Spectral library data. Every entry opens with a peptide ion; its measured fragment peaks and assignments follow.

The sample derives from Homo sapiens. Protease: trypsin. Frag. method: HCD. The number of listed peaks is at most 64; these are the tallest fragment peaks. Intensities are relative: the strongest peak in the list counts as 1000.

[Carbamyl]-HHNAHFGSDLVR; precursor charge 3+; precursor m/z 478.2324
120.081 (258) (imm(F));
129.102 (364);
136.076 (61);
153.077 (162) (a1);
157.134 (103);
158.093 (84) (y1-17);
175.119 (425) (y1);
181.072 (91) (b1);
252.109 (137) (b4(2+));
257.161 (62) (y2-17);
258.099 (52);
274.187 (48) (y2);
275.125 (66);
285.138 (341);
289.614 (93);
298.128 (549);
299.135 (116);
301.104 (91);
305.136 (101);
306.641 (81);
312.125 (165) (b5-17(2+));
318.130 (61) (b2);
320.639 (51) (b5(2+));
323.146 (112) (int HNA);
351.141 (111);
370.209 (61);
371.157 (46);
373.172 (53) (int GSDL);
385.211 (136);
387.271 (337) (y3);
389.166 (50);
415.147 (286) (b3-17);
421.757 (54);
426.750 (145);
432.209 (83);
460.205 (235) (int HNAH);
465.745 (79) (y8(2+));
468.238 (65);
468.739 (74);
472.557 (46) (p-17(3+));
486.184 (364) (b4-17);
502.208 (84);
502.298 (61) (y4);
503.258 (60);
515.200 (92) (b9-17(2+));
569.270 (58);
589.330 (201) (y5);
595.249 (105);
597.264 (67);
601.303 (94);
607.281 (74);
623.243 (110) (b5-17);
626.812 (56) (y11(2+));
628.342 (60) (y6-18);
631.352 (52);
632.355 (107);
646.352 (1000) (y6);
661.303 (48);
662.397 (60);
775.406 (57) (y7-18);
793.420 (741) (y7);
930.480 (107) (y8);
1001.518 (93) (y9);
1115.561 (69) (y10)
Match confidence: 0.99

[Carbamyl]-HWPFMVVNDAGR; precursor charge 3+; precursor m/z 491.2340
181.072 (183) (b1);
219.200 (50);
221.240 (60);
222.216 (115);
227.101 (56);
227.113 (45);
232.140 (75) (y2);
249.234 (161);
278.241 (78);
279.133 (495);
279.237 (334);
296.150 (50);
303.177 (517) (y3);
324.145 (163);
330.248 (39);
340.187 (161);
350.124 (58);
357.213 (99);
367.150 (601) (b2);
375.256 (66);
376.254 (182);
377.181 (44);
394.264 (52);
418.204 (247) (y4);
431.210 (58) (y8(2+));
431.316 (58);
445.823 (50);
455.212 (197);
459.333 (54);
464.204 (95) (b3);
475.330 (116);
478.352 (90);
482.827 (64);
488.253 (179);
489.339 (40);
500.283 (51);
506.339 (56);
515.220 (167) (y5-17);
532.246 (1000) (y5);
543.213 (80);
544.400 (103);
568.263 (85);
581.402 (41);
583.277 (44) (a4);
588.411 (69);
594.245 (112);
601.336 (90);
611.271 (487) (b4);
614.289 (94) (y6-17);
631.314 (722) (y6);
642.418 (47);
643.471 (107);
684.377 (51);
699.306 (113);
702.390 (43);
714.317 (87) (a5);
725.289 (52);
730.381 (224) (y7);
736.473 (82);
742.311 (394) (b5);
798.371 (96);
841.380 (149) (b6);
849.555 (153);
861.418 (53) (y8)
Match confidence: 0.99

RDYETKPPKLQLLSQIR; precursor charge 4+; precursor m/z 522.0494
110.072 (68);
120.081 (171);
129.102 (1000);
130.087 (64);
136.076 (448) (imm(Y));
147.113 (139);
149.045 (162);
151.042 (52);
159.077 (55);
167.054 (64);
173.128 (64);
175.118 (235) (y1);
181.097 (127);
195.113 (54);
201.124 (84);
212.138 (48);
213.086 (49);
223.064 (83);
226.155 (137);
242.150 (57);
251.102 (60);
260.197 (69);
262.153 (50);
272.135 (69) (b2);
272.969 (544);
281.050 (206);
283.050 (276);
288.201 (49) (y2);
299.061 (622);
301.059 (818);
302.058 (285);
323.206 (81) (int KPP);
346.973 (214);
361.025 (50);
417.036 (156);
430.746 (60);
431.606 (137) (y11(3+));
435.200 (63) (b3);
446.279 (52);
464.960 (56);
466.239 (56);
492.238 (295);
502.761 (51);
503.293 (510) (y4);
536.243 (194) (a4);
558.297 (53) (b9(2+));
564.243 (401) (b4);
598.378 (208) (y10(2+));
616.374 (392) (y5);
621.263 (55);
637.292 (86) (a5);
638.392 (49) (y11-17(2+));
646.906 (991) (y11(2+));
647.293 (93);
665.284 (316) (b5);
670.361 (52) (b11-17(2+));
729.461 (286) (y6);
735.402 (49) (b12(2+));
749.426 (55);
750.430 (554);
793.384 (248) (b6);
857.518 (135) (y7);
970.606 (77) (y8);
1571.542 (57)
Match confidence: 0.99

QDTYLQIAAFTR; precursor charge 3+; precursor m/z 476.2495
101.071 (241) (a1);
103.039 (28);
111.045 (134);
113.060 (241);
115.087 (56) (int AA-28);
120.081 (163) (imm(F));
129.055 (235);
129.066 (73);
129.103 (144);
131.034 (32);
131.071 (175);
133.086 (225);
136.076 (291) (imm(Y));
143.070 (55);
143.081 (29) (int AA);
147.021 (72);
147.113 (55);
149.036 (109);
149.081 (85);
157.086 (48);
158.092 (67) (y1-17);
173.129 (107);
175.119 (202) (y1);
177.112 (55);
187.097 (32);
197.128 (58);
205.106 (67);
234.145 (53);
242.150 (74) (int LQ);
244.092 (100) (b2);
259.141 (116) (y2-17);
276.167 (99) (y2);
327.131 (110) (b3-18);
345.142 (147) (b3);
362.134 (60) (int DTY-18);
380.144 (61) (int DTY);
406.209 (77) (y3-17);
417.246 (29);
423.235 (323) (y3);
445.171 (60);
446.169 (55);
462.197 (63);
463.182 (56);
473.168 (30);
480.205 (43);
490.193 (152) (b4-18);
491.182 (105) (b4-17);
494.273 (762) (y4);
508.205 (225) (b4);
565.310 (1000) (y5);
575.287 (31);
593.296 (30) (a5);
603.277 (85) (b5-18);
604.267 (67) (b5-17);
621.291 (161) (b5);
638.315 (58);
670.447 (30);
678.394 (460) (y6);
731.339 (99) (b6-18);
732.329 (71);
749.347 (129) (b6);
789.425 (71) (y7-17);
803.426 (60);
806.454 (32) (y7)
Match confidence: 0.99

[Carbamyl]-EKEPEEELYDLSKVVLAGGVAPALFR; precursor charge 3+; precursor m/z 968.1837
120.081 (89) (imm(F));
129.103 (696);
136.076 (90) (imm(Y));
175.119 (183) (y1);
195.114 (126);
196.109 (62);
213.124 (79);
216.135 (176) (int SK);
228.135 (57) (int GVA);
240.135 (406) (int APA);
256.130 (176);
258.145 (81) (int KE);
266.115 (81);
286.140 (52);
301.151 (110) (b2);
356.146 (154) (int EPE);
369.178 (185);
387.188 (156);
395.158 (85);
412.183 (253) (b3-18);
413.168 (79) (b3-17);
419.157 (89);
425.264 (60);
430.194 (167) (b3);
449.647 (51);
467.180 (64);
485.189 (235) (int EPEE);
570.279 (70);
586.337 (59) (y5-17);
598.272 (162) (int PEEEL);
603.362 (320) (y5);
645.340 (78);
674.400 (234) (y6);
773.469 (83) (y7);
830.491 (231) (y8);
855.414 (58);
876.368 (155);
887.512 (1000) (y9);
914.375 (55) (b7);
958.548 (971) (y10);
989.447 (83);
1032.492 (51);
1071.634 (740) (y11);
1105.536 (64);
1124.624 (64);
1170.700 (461) (y12);
1219.150 (62);
1237.171 (134) (y23(2+));
1237.675 (268) (y23(2+)+i);
1238.694 (61);
1246.584 (78);
1269.772 (318) (y13);
1303.634 (73);
1305.553 (57) (b10);
1333.610 (78);
1397.867 (77) (y14);
1403.710 (63);
1480.811 (56);
1484.893 (130) (y15);
1565.835 (133);
1597.971 (87) (y16);
1633.752 (66) (b13);
1713.000 (105) (y17);
1877.076 (64)
Match confidence: 0.99